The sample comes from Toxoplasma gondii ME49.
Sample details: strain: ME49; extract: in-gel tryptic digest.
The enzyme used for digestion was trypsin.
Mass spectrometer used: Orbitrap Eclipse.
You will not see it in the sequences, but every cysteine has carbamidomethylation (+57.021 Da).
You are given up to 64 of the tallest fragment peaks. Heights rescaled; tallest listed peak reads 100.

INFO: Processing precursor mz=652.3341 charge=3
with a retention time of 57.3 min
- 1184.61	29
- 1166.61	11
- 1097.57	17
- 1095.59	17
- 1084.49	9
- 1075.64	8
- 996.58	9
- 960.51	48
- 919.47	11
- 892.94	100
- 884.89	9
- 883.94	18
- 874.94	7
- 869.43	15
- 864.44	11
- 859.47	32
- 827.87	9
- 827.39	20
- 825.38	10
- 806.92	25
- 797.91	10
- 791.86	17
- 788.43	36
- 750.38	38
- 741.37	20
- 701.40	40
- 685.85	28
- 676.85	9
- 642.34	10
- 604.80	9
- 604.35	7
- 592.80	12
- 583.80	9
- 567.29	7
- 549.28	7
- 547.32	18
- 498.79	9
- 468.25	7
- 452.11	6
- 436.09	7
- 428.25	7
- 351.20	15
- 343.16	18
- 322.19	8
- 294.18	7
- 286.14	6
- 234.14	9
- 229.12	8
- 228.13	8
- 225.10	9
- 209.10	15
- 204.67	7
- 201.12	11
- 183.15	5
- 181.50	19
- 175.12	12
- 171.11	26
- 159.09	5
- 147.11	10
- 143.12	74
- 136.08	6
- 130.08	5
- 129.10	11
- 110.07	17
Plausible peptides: {"GLGDIESVSHTASPGSSVVR": "99%"}
Theoretical neutral mass: 1953.9756 Da
Intensity explained: 73%
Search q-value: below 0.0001
From protein: pyruvate kinase (PYKII, A0A125YUJ7)
Position in protein: 490-509
Taxon: Toxoplasma gondii
Fragment matches: y1 (175.12), y5 (547.32), y6 (604.35), y7 (701.40), y7++ (351.20), y8 (788.43), y9 (859.47), y10 (960.51), y11 (1097.57), y11++ (549.28), y12 (1184.61), y12++ (592.80), y13++ (642.34), y14++ (685.85), y15++ (750.38), y16++ (806.92), y17++ (864.44), y18++ (892.94), b2 (171.11), b3 (228.13), b4 (343.16), b17++ (791.86), y12-H2O (1166.61), y12-H2O++ (583.80), y14-H2O++ (676.85), y15-H2O++ (741.37), y16-H2O++ (797.91), y18-H2O++ (883.94), a2 (143.12), internal-DI-CO (201.12), internal-SH (225.10), internal-DI (229.12), internal-LGD (286.14), imm. H (110.07)